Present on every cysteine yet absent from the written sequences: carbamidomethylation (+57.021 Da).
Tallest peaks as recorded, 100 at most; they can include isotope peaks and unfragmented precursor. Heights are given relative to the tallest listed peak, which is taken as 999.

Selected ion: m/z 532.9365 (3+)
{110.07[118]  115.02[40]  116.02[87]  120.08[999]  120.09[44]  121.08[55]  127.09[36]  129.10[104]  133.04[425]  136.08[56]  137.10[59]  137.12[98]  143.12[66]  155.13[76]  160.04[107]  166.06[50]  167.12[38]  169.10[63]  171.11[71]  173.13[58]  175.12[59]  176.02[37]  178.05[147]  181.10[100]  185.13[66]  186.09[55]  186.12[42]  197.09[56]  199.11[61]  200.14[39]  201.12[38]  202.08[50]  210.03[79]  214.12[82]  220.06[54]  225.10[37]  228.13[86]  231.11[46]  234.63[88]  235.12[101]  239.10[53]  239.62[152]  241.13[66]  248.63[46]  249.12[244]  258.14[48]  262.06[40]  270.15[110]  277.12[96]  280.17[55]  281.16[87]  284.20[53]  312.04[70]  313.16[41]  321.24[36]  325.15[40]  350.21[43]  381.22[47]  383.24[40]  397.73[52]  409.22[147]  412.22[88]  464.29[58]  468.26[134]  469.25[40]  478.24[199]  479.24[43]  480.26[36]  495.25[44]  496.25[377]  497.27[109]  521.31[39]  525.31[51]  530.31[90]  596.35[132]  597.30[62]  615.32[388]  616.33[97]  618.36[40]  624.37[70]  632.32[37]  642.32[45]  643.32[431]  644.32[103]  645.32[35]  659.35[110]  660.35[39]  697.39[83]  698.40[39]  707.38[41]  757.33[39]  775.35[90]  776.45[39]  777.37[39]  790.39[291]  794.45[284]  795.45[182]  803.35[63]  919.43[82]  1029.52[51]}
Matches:
  R(+10)NQSFCPTVNLDK(+8) [99%]
Chemical formula: C54[13C]12H107N15[15N]6O22S; Matched intensity: 53%; Bonds covered: 10 of 12; Protein: Large ribosomal subunit protein uL15 (RPL27A, P46776); Location: 65-77; Species: Homo sapiens; Neutral mass: 1595.788 Da; Residues whose order the peaks leave open: R1-N2, V9-N10
Interpreted peaks: 120.08 is F immonium | 643.32 is b5 | 133.04 is C(cam) immonium | 615.32 is a5 | 496.25 is b4 | 794.45 is y7 | 478.24 is b4-H2O | 795.45 is y7 13C | 239.62 is b4-H2O 2+ | 409.22 is b3 | 468.26 is a4 | 596.35 is y5 | 270.15 is y2 | 644.32 is b5 13C | 137.12 is y1-H2O | 616.33 is a5 13C | 775.35 is a6 | 412.22 is int(PTVN) | 281.16 is b2 | 697.39 is y6 | 155.13 is y1 | 803.35 is b6 | 121.08 is F immonium 13C | 397.73 is y7 2+ | 525.31 is int(PTVNL) | 381.22 is a3 | 248.63 is b4 2+ | 313.16 is b5-H2O 2+ | 383.24 is y3 | 698.40 is y6 13C | 480.26 is y4-NH3 | 645.32 is b5 13C2

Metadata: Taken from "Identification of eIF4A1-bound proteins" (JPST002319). The sample material stems from Homo sapiens. Sample conditions: strain: HEK293; material: cells; extract: streptavidin pulldown; silac mix: light naive cells vs heavy SBP-tagged eIF4A1-expressing cells. Protease used: trypsin. Instrument = Q Exactive.